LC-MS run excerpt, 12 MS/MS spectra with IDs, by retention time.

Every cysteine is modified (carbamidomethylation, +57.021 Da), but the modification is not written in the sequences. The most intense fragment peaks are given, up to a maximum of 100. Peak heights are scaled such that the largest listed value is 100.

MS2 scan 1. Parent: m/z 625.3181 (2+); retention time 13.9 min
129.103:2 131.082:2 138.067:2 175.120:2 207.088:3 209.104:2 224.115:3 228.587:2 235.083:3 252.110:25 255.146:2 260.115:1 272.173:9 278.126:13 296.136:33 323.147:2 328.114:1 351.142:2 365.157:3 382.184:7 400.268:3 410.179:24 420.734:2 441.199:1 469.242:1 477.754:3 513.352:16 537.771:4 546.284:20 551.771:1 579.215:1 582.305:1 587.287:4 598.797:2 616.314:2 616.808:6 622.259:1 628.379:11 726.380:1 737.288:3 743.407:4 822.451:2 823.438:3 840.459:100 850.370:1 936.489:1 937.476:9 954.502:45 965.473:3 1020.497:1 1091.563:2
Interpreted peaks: 175.120 -> y1 +R, 272.173 -> y2 +P, 400.268 -> y3 +K, 513.352 -> y4 +I, 628.379 -> y5 +D, 743.407 -> y6 +D, 840.459 -> y7 +P, 420.734 -> y7²⁺, 954.502 -> y8 +N, 477.754 -> y8²⁺, 1091.563 -> y9 +H, 546.284 -> y9²⁺, 296.136 -> b3 +SAH, 410.179 -> b4 +N, 622.259 -> b6 +PD, 737.288 -> b7 +D, 850.370 -> b8 +I, 255.146 -> y2-NH3, 726.380 -> y6-NH3, 822.451 -> y7-H2O, 823.438 -> y7-NH3, 936.489 -> y8-H2O, 937.476 -> y8-NH3, 469.242 -> y8-NH3²⁺, 537.771 -> y9-NH3²⁺, 278.126 -> b3-H2O, 131.082 -> a2, 382.184 -> a4, 616.314 -> p-H2O²⁺, 616.808 -> p-NH3²⁺, 209.104 -> int(AH), 224.115 -> int(HN-CO), 252.110 -> int(HN), 323.147 -> int(AHN), 328.114 -> int(PDD), 441.199 -> int(PDDI)
Ranking:
1. SAHNPDDIKPR (firm, 99%)
Monoisotopic mass: 1248.6211 Da
Taxon: Homo sapiens

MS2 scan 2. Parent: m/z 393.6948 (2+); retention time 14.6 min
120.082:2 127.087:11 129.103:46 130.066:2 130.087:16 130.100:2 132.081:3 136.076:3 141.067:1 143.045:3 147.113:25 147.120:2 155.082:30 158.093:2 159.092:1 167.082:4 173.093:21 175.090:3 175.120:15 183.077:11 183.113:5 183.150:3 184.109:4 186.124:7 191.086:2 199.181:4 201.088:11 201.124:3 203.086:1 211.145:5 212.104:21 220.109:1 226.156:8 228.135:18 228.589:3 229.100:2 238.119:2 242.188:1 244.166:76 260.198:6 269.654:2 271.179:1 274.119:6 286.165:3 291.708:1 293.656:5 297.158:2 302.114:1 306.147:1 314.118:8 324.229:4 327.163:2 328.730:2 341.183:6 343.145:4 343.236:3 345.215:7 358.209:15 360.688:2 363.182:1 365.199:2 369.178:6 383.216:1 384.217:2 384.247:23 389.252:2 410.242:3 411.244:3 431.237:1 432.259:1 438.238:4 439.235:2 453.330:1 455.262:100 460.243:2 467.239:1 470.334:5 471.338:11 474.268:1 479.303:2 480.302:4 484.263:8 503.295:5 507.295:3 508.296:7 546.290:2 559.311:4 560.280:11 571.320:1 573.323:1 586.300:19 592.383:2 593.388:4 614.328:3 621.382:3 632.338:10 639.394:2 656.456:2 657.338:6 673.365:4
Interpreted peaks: 147.113 -> y1 +K, 244.166 -> y2 +P, 358.209 -> y3 +N, 455.262 -> y4 +P, 228.135 -> y4²⁺, 586.300 -> y5 +M, 293.656 -> y5²⁺, 657.338 -> y6 +A, 201.088 -> b2 +EA, 129.103 -> y1-H2O, 130.087 -> y1-NH3, 226.156 -> y2-H2O, 341.183 -> y3-NH3, 438.238 -> y4-NH3, 183.077 -> b2-H2O, 314.118 -> b3-H2O, 173.093 -> a2, 175.090 -> int(AM-CO), 184.109 -> int(PN-CO), 203.086 -> int(AM), 212.104 -> int(PN), 229.100 -> int(MP), 343.145 -> int(MPN)
Ranking:
1. EAMPNPK (firm, 99%)
Monoisotopic mass: 785.3742 Da
Taxon: Homo sapiens

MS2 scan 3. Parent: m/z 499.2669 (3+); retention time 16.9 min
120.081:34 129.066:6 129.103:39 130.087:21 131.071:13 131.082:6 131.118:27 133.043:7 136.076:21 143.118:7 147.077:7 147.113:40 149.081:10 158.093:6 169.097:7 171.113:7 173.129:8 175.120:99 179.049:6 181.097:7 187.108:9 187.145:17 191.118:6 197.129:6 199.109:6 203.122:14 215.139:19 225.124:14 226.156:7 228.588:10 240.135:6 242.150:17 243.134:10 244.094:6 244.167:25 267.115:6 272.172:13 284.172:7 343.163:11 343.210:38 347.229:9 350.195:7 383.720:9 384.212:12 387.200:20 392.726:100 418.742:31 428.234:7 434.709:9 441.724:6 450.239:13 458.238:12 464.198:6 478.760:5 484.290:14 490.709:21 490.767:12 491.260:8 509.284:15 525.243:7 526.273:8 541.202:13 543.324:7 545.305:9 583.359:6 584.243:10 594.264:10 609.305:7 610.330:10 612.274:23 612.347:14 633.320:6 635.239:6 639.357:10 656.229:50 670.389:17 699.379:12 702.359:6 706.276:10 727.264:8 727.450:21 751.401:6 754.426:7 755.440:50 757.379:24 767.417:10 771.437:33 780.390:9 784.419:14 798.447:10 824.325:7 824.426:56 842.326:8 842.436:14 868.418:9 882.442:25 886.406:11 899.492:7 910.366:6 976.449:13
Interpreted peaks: 147.113 -> y1 +K, 347.229 -> y3 +SI, 484.290 -> y4 +H, 583.359 -> y5 +V, 670.389 -> y6 +S, 771.437 -> y7 +T, 525.243 -> b5, 612.274 -> b6 +S, 129.103 -> y1-H2O, 130.087 -> y1-NH3, 594.264 -> b6-H2O, 131.082 -> a2
Ranking:
1. SAHTQSLTSVHSIK (good, 90%)
Monoisotopic mass: 1494.7791 Da
Taxon: Homo sapiens

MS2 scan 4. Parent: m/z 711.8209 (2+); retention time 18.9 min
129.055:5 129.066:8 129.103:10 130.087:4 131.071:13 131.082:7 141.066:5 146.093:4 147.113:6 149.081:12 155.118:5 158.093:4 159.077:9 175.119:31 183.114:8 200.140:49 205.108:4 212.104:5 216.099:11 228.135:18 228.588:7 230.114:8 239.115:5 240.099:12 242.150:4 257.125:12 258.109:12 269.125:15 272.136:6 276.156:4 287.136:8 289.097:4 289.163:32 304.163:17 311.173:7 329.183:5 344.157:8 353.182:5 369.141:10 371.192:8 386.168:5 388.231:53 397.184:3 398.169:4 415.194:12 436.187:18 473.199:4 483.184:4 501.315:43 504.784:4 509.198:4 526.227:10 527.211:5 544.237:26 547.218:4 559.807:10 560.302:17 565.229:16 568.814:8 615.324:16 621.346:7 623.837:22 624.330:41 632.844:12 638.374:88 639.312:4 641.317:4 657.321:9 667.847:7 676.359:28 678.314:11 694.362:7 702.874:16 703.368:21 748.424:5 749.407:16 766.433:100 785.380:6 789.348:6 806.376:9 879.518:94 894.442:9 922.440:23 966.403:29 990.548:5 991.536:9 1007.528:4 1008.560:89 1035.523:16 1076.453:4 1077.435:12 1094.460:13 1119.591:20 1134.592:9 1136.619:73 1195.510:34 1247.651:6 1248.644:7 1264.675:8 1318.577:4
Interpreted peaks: 147.113 -> y1 +K, 276.156 -> y2 +E, 436.187 -> y3 +C, 565.229 -> y4 +E, 678.314 -> y5 +L, 806.376 -> y6 +Q, 966.403 -> y7 +C, 1094.460 -> y8 +Q, 1195.510 -> y9 +T, 228.135 -> b2 +NL, 329.183 -> b3 +T, 129.103 -> y1-H2O, 130.087 -> y1-NH3, 547.218 -> y4-H2O, 789.348 -> y6-NH3, 1076.453 -> y8-H2O, 1077.435 -> y8-NH3, 311.173 -> b3-H2O, 200.140 -> a2
Ranking:
1. NLTQCQLECEK (firm, 99%)
Monoisotopic mass: 1421.6279 Da
Taxon: Homo sapiens
Likely also present: ASQQEIQHIVNR (2+), giving 159.077 -> b2, 175.119 -> y1, 287.136 -> b3, 289.163 -> y2, 388.231 -> y3, 415.194 -> b4, 501.315 -> y4, 544.237 -> b5, 638.374 -> y5, 657.321 -> b6, 766.433 -> y6, 785.380 -> b7, 879.518 -> y7, 922.440 -> b8, 1008.560 -> y8, 1035.523 -> b9, 1134.592 -> b10, 1136.619 -> y9, 1264.675 -> y10

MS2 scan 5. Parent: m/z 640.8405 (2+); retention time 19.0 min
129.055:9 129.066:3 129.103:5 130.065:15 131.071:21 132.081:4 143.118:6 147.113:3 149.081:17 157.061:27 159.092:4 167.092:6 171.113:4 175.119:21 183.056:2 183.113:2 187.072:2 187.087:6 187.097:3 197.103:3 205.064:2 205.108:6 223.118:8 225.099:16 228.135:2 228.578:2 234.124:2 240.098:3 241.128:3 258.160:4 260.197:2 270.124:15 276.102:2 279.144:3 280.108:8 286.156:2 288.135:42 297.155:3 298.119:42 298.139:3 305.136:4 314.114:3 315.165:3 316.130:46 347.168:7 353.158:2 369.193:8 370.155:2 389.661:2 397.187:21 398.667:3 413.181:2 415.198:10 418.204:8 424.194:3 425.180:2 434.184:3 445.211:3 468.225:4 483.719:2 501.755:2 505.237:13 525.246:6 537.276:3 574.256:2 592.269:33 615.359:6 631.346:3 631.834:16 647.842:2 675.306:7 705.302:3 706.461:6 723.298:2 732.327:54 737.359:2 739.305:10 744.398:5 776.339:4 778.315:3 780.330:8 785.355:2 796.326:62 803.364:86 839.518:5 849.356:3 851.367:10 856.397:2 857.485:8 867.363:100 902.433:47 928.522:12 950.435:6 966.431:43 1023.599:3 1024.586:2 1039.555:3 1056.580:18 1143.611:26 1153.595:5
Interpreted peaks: 175.119 -> y1 +R, 615.359 -> y5, 744.398 -> y6 +E, 857.485 -> y7 +L, 928.522 -> y8 +A, 1056.580 -> y9 +Q, 1143.611 -> y10 +S, 225.099 -> b2 +HS, 353.158 -> b3 +Q, 424.194 -> b4 +A, 537.276 -> b5 +L, 737.359 -> b7 +EA, 1039.555 -> y9-NH3, 197.103 -> a2, 631.834 -> p-H2O²⁺
Ranking:
1. HSQALEALQQR (good, 90%)
Monoisotopic mass: 1279.6633 Da
Taxon: Homo sapiens

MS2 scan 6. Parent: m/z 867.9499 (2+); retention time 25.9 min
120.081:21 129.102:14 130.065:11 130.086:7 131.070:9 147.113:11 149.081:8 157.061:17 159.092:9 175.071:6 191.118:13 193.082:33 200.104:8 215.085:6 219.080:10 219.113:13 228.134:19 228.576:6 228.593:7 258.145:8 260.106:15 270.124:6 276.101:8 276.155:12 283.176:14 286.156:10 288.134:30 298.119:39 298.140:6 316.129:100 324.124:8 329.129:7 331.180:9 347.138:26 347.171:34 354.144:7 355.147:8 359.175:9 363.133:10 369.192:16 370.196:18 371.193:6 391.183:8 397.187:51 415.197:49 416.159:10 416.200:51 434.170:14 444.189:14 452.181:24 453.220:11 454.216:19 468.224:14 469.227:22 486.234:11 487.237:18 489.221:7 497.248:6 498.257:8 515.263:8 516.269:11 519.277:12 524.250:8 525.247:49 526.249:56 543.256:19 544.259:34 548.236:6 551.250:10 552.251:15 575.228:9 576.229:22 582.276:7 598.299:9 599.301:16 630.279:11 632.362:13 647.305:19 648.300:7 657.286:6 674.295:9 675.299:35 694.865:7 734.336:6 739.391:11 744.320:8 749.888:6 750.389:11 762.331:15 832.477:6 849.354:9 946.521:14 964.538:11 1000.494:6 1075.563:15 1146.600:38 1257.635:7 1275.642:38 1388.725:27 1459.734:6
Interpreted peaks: 147.113 -> y1 +K, 276.155 -> y2 +E, 391.183 -> y3 +D, 519.277 -> y4 +K, 632.362 -> y5 +L, 832.477 -> y7 +SI, 946.521 -> y8 +N, 1075.563 -> y9 +E, 1146.600 -> y10 +A, 1275.642 -> y11 +E, 1388.725 -> y12 +L, 694.865 -> y12²⁺, 219.113 -> b2 +FA, 347.171 -> b3 +Q, 1459.734 -> b13, 129.102 -> y1-H2O, 130.086 -> y1-NH3, 258.145 -> y2-H2O, 1257.635 -> y11-H2O, 749.888 -> y13-H2O²⁺, 750.389 -> y13-NH3²⁺, 191.118 -> a2, 371.193 -> int(QLE), 120.081 -> imm(F)
Ranking:
1. FAQLEAENSILKDEK (firm, 99%)
Monoisotopic mass: 1733.8836 Da
Taxon: Homo sapiens

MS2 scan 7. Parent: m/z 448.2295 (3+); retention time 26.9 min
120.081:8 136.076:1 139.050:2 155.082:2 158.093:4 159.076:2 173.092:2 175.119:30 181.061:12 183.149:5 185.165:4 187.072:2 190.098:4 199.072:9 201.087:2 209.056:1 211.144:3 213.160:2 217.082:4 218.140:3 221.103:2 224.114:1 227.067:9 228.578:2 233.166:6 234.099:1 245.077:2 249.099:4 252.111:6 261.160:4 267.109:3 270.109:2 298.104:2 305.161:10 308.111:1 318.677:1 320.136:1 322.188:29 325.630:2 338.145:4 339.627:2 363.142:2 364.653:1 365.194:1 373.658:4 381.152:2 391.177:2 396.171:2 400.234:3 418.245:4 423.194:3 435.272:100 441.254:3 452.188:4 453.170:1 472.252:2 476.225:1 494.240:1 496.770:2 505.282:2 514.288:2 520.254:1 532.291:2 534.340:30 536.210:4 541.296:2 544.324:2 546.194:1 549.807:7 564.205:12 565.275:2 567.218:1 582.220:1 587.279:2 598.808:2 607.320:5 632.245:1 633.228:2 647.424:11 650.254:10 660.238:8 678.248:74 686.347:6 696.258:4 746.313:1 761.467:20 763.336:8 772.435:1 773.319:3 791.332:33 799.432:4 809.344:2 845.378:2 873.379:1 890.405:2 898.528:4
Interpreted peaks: 175.119 -> y1 +R, 322.188 -> y2 +F, 435.272 -> y3 +L, 218.140 -> y3²⁺, 534.340 -> y4 +V, 647.424 -> y5 +L, 761.467 -> y6 +N, 898.528 -> y7 +H, 514.288 -> y8²⁺ +E, 549.807 -> y9²⁺ +A, 607.320 -> y10²⁺ +D, 245.077 -> b2 +ED, 582.220 -> b5 +AEH, 696.258 -> b6 +N, 809.344 -> b7 +L, 158.093 -> y1-NH3, 305.161 -> y2-NH3, 418.245 -> y3-NH3, 441.254 -> y7-NH3²⁺, 505.282 -> y8-H2O²⁺, 541.296 -> y9-NH3²⁺, 598.808 -> y10-NH3²⁺, 227.067 -> b2-H2O, 298.104 -> b3-H2O, 564.205 -> b5-H2O, 678.248 -> b6-H2O, 339.627 -> b6-H2O²⁺, 791.332 -> b7-H2O, 396.171 -> b7-H2O²⁺, 890.405 -> b8-H2O, 217.082 -> a2, 159.076 -> int(DA-CO), 173.092 -> int(AE-CO), 185.165 -> int(LV-CO), 187.072 -> int(DA), 201.087 -> int(AE), 213.160 -> int(LV), 224.114 -> int(HN-CO), 233.166 -> int(LF-CO), 249.099 -> int(EH-H2O), 252.111 -> int(HN), 261.160 -> int(LF), 267.109 -> int(EH), 320.136 -> int(AEH-H2O), 338.145 -> int(AEH), 363.142 -> int(EHN-H2O), 365.194 -> int(HNL), 381.152 -> int(EHN), 452.188 -> int(AEHN), 453.170 -> int(DAEH), 494.240 -> int(EHNL), 120.081 -> imm(F)
Ranking:
1. EDAEHNLVLFR (firm, 99%)
Monoisotopic mass: 1341.6677 Da
Taxon: Homo sapiens

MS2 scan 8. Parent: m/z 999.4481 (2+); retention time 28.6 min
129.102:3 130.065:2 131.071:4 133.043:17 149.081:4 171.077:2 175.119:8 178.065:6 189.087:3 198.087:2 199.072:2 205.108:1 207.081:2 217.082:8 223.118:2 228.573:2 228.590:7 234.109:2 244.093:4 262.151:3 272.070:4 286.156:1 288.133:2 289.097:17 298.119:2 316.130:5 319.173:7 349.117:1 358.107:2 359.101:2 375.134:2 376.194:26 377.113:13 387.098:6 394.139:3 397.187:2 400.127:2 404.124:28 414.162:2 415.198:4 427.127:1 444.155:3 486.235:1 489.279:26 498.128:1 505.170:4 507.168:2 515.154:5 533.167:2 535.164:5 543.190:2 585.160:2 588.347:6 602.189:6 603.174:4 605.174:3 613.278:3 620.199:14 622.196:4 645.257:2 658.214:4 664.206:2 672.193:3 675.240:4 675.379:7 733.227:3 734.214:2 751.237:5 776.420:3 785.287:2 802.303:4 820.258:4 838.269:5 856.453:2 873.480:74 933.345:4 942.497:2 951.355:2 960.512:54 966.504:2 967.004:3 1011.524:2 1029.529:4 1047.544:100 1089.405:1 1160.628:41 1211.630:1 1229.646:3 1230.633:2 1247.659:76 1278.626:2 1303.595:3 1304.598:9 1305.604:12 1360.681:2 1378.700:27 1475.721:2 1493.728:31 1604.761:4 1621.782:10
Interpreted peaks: 175.119 -> y1 +R, 262.151 -> y2 +S, 319.173 -> y3 +G, 376.194 -> y4 +G, 489.279 -> y5 +L, 588.347 -> y6 +V, 675.379 -> y7 +S, 776.420 -> y8 +T, 873.480 -> y9 +P, 960.512 -> y10 +S, 1047.544 -> y11 +S, 1160.628 -> y12 +L, 1247.659 -> y13 +S, 1378.700 -> y14 +M, 1493.728 -> y15 +D, 1621.782 -> y16 +Q, 217.082 -> b2 +SE, 377.113 -> b3 +C, 505.170 -> b4 +Q, 620.199 -> b5 +D, 751.237 -> b6 +M, 838.269 -> b7 +S, 951.355 -> b8 +L, 856.453 -> y9-NH3, 942.497 -> y10-H2O, 1029.529 -> y11-H2O, 1229.646 -> y13-H2O, 1230.633 -> y13-NH3, 1360.681 -> y14-H2O, 1475.721 -> y15-H2O, 1604.761 -> y16-NH3, 199.072 -> b2-H2O, 359.101 -> b3-H2O, 602.189 -> b5-H2O, 603.174 -> b5-NH3, 733.227 -> b6-H2O, 734.214 -> b6-NH3, 820.258 -> b7-H2O, 933.345 -> b8-H2O, 189.087 -> a2, 349.117 -> a3, 244.093 -> int(QD), 289.097 -> int(CQ), 375.134 -> int(QDM), 404.124 -> int(CQD), 533.167 -> int(ECQD), 535.164 -> int(CQDM), 133.043 -> imm(C(cam))
Ranking:
1. SECQDMSLSSPTSVLGGSR (firm, 99%)
Monoisotopic mass: 1996.8830 Da
Taxon: Homo sapiens

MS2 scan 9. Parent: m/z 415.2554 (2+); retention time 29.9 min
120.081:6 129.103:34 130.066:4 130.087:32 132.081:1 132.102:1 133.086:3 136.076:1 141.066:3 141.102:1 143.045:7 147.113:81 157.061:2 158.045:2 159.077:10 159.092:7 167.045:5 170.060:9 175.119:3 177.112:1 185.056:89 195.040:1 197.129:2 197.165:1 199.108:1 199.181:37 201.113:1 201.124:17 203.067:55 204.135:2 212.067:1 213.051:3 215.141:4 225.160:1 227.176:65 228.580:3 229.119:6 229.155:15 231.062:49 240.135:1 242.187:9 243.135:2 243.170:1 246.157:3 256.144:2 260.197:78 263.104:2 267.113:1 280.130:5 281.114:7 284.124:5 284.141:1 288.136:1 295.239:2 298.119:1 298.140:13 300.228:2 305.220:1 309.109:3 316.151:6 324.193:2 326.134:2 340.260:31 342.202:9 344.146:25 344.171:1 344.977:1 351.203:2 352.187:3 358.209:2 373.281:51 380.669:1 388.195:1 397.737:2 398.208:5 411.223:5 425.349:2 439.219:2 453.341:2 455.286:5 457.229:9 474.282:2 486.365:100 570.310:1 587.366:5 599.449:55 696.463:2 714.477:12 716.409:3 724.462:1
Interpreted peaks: 147.113 -> y1 +K, 260.197 -> y2 +L, 373.281 -> y3 +L, 486.365 -> y4 +L, 599.449 -> y5 +I, 300.228 -> y5²⁺, 714.477 -> y6 +D, 231.062 -> b2 +DD, 344.146 -> b3 +I, 457.229 -> b4 +L, 570.310 -> b5 +L, 129.103 -> y1-H2O, 130.087 -> y1-NH3, 242.187 -> y2-H2O, 243.170 -> y2-NH3, 696.463 -> y6-H2O, 213.051 -> b2-H2O, 326.134 -> b3-H2O, 439.219 -> b4-H2O, 203.067 -> a2, 316.151 -> a3, 199.181 -> int(IL-CO), 201.124 -> int(DI-CO), 227.176 -> int(IL), 229.119 -> int(DI), 340.260 -> int(ILL), 342.202 -> int(DIL), 453.341 -> int(ILLL), 455.286 -> int(DILL)
Ranking:
1. DDILLLK (firm, 99%)
Monoisotopic mass: 828.4957 Da
Taxon: Homo sapiens

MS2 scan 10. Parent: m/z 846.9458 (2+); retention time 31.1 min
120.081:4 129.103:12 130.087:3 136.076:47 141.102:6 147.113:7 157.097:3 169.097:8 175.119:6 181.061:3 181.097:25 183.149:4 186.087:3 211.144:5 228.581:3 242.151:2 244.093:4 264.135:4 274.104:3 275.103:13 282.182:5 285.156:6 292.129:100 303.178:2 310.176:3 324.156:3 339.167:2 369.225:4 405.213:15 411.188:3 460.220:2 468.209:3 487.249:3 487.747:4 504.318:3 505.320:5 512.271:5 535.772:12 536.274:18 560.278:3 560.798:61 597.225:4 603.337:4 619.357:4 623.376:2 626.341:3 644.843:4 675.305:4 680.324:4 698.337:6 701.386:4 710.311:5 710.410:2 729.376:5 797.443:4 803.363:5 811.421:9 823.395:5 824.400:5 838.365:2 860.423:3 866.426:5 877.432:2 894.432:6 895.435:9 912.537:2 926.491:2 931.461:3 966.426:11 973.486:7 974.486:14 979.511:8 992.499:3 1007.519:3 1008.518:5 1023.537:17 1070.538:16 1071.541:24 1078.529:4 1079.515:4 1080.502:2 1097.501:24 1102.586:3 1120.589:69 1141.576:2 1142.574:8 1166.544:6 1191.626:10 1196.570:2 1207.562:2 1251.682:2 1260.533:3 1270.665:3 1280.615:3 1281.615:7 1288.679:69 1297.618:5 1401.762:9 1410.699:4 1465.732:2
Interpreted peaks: 147.113 -> y1 +K, 310.176 -> y2 +Y, 623.376 -> y5 +SIL, 710.410 -> y6 +S, 797.443 -> y7 +S, 926.491 -> y8 +E, 1023.537 -> y9 +P, 512.271 -> y9²⁺, 1120.589 -> y10 +P, 560.798 -> y10²⁺, 1191.626 -> y11 +A, 1288.679 -> y12 +P, 644.843 -> y12²⁺, 1401.762 -> y13 +L, 701.386 -> y13²⁺, 292.129 -> b2 +YQ, 405.213 -> b3 +L, 129.103 -> y1-H2O, 130.087 -> y1-NH3, 1102.586 -> y10-H2O, 1270.665 -> y12-H2O, 275.103 -> b2-NH3, 264.135 -> a2, 141.102 -> int(PA-CO), 169.097 -> int(PA), 183.149 -> int(LP-CO), 211.144 -> int(LP), 242.151 -> int(QL), 282.182 -> int(LPA), 324.156 -> int(PPE), 411.188 -> int(PPES), 136.076 -> imm(Y)
Ranking:
1. YQLPAPPESSSILYK (firm, 99%)
Monoisotopic mass: 1691.8770 Da
Taxon: Homo sapiens
Likely also present: DESHQILALSEGLAPPSGEPHPPR (3+), giving 175.119 -> y1, 369.225 -> y3, 597.225 -> b5, 603.337 -> y5, 710.311 -> b6, 823.395 -> b7, 894.432 -> b8, 973.486 -> y9, 1007.519 -> b9, 1070.538 -> y10, 1141.576 -> y11, 1280.615 -> b12

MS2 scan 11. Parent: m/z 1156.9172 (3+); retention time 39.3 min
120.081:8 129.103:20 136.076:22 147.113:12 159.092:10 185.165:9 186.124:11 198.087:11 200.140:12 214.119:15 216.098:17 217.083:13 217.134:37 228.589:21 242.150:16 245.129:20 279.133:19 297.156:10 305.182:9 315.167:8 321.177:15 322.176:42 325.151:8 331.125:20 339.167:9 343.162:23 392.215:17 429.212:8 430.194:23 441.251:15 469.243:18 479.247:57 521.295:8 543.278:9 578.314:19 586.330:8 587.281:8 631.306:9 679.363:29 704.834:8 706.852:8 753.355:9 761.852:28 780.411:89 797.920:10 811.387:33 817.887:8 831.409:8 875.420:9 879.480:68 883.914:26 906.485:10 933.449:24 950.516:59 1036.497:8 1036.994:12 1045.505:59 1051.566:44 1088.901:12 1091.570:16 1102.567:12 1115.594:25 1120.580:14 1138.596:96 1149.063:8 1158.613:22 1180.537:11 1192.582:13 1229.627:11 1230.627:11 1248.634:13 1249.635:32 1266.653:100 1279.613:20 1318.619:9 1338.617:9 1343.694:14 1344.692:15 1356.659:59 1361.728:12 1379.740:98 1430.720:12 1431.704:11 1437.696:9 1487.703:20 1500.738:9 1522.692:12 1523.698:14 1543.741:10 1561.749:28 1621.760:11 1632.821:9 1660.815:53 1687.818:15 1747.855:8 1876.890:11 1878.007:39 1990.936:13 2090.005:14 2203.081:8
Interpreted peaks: 147.113 -> y1 +K, 305.182 -> y3 +GT, 392.215 -> y4 +S, 479.247 -> y5 +S, 578.314 -> y6 +V, 679.363 -> y7 +T, 780.411 -> y8 +T, 879.480 -> y9 +V, 950.516 -> y10 +A, 1051.566 -> y11 +T, 1138.596 -> y12 +S, 1266.653 -> y13 +Q, 1379.740 -> y14 +I, 322.176 -> b3 +[Gln->pyro-Glu]-QIP, 469.243 -> b4 +F, 1229.627 -> b12, 1430.720 -> b14 +NS, 1561.749 -> b15 +M, 1660.815 -> b16 +V, 1747.855 -> b17 +S, 1876.890 -> b18 +E, 1990.936 -> b19 +N, 2090.005 -> b20 +V, 1045.505 -> b20²⁺, 2203.081 -> b21 +I, 129.103 -> y1-H2O, 1120.580 -> y12-H2O, 1248.634 -> y13-H2O, 1249.635 -> y13-NH3, 1361.728 -> y14-H2O, 706.852 -> b14-H2O²⁺, 1543.741 -> b15-H2O, 1036.497 -> b20-H2O²⁺, 1036.994 -> b20-NH3²⁺, 1437.696 -> b28-NH3²⁺, 441.251 -> a4, 1632.821 -> a16, 186.124 -> int(NV-CO), 198.087 -> int(QS-H2O), 214.119 -> int(NV), 216.098 -> int(QS), 217.083 -> int(SE), 217.134 -> int(PF-CO), 242.150 -> int(IQ), 245.129 -> int(PF), 325.151 -> int(ENV-H2O), 331.125 -> int(SEN), 343.162 -> int(ENV), 429.212 -> int(PFPS), 430.194 -> int(VSEN), 587.281 -> int(PFPSGT), 120.081 -> imm(F), 1230.627 -> b12 M+1
Ranking:
1. [Gln->pyro-Glu]-QIPFPSGTPLHANSMVSENVIQSTAVTTVSSGTK (firm, 99%)
Monoisotopic mass: 3467.7242 Da
Taxon: Homo sapiens

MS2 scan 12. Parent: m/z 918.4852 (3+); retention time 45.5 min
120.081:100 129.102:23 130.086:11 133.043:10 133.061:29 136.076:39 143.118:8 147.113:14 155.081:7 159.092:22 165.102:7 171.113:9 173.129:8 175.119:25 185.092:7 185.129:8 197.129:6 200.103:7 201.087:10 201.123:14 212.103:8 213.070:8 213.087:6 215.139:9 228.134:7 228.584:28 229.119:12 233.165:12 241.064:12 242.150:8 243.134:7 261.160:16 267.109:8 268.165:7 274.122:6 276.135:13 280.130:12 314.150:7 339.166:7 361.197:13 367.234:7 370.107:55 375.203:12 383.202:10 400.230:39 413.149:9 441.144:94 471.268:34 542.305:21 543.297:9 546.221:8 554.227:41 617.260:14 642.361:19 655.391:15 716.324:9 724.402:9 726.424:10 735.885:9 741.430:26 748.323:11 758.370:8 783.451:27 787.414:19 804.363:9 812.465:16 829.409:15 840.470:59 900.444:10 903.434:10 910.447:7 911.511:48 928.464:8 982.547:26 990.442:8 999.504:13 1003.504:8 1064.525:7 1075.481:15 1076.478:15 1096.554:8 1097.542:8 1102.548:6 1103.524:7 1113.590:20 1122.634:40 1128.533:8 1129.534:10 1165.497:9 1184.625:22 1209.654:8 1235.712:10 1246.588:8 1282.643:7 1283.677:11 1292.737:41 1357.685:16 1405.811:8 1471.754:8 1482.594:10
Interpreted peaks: 175.119 -> y1 +R, 400.230 -> y3 +PQ, 471.268 -> y4 +A, 542.305 -> y5 +A, 655.391 -> y6 +L, 726.424 -> y7 +A, 783.451 -> y8 +G, 840.470 -> y9 +G, 911.511 -> y10 +A, 982.547 -> y11 +A, 1113.590 -> y12 +M, 1184.625 -> y13 +A, 1283.677 -> y14 +V, 261.160 -> b2 +FL, 375.203 -> b3 +N, 543.297 -> b5 +PA, 642.361 -> b6 +V, 741.430 -> b7 +V, 812.465 -> b8 +A, 1357.685 -> b13, 383.202 -> y3-NH3, 1096.554 -> y12-NH3, 724.402 -> b7-NH3, 233.165 -> a2, 200.103 -> int(AAG), 242.150 -> int(GAL), 268.165 -> int(PAV), 274.122 -> int(AMA), 367.234 -> int(PAVV), 546.221 -> int(PDAFD), 120.081 -> imm(F)
Ranking:
1. FLNPAVVAPDAFDIVAMAAGGALAAPQR (firm, 99%)
Monoisotopic mass: 2752.4371 Da
Taxon: Homo sapiens

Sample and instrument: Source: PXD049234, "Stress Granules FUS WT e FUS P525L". Origin (species): Homo sapiens. The study characterises the protein content of stress granules in a neural human cell model carrying wild-type FUS or the ALS-linked FUS P525L mutant. Stress granules induced by arsenite were immunoprecipitated through GFP-tagged G3BP1, with beads-only controls, in triplicate. Proteolysis: trypsin. MS instrument: Orbitrap Exploris 480 | fragmentation: HCD.